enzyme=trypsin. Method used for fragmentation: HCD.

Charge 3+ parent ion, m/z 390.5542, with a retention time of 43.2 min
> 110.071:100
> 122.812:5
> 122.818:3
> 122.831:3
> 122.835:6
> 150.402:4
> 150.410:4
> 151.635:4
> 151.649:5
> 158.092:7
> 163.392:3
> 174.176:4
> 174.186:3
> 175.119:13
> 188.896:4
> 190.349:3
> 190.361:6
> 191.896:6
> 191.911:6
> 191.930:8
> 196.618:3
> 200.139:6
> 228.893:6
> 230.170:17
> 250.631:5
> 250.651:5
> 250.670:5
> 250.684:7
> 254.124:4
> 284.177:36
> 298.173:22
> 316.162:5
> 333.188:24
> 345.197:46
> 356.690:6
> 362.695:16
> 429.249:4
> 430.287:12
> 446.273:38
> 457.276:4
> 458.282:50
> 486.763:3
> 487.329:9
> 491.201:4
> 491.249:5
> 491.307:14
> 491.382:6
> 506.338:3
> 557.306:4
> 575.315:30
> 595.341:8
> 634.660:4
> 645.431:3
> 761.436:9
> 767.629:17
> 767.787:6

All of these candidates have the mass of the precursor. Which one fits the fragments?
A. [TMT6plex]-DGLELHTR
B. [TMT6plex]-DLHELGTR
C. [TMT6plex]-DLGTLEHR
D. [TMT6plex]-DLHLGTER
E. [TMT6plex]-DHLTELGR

Best fit: B

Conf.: 0.99
Peak identities: 110.071 -> Imm-H | 458.282 -> b2 | 345.197 -> b1 | 446.273 -> y4 | 575.315 -> y5 | 333.188 -> y3 | 298.173 -> b3++ | 230.170 -> whole tag | 362.695 -> b4++ | 175.119 -> y1 | 430.287 -> a2 | 595.341 -> b3 | 158.092 -> y1-NH3 | 356.690 -> y6++ | 316.162 -> y3-NH3 | 557.306 -> y5-H2O | 429.249 -> y4-NH3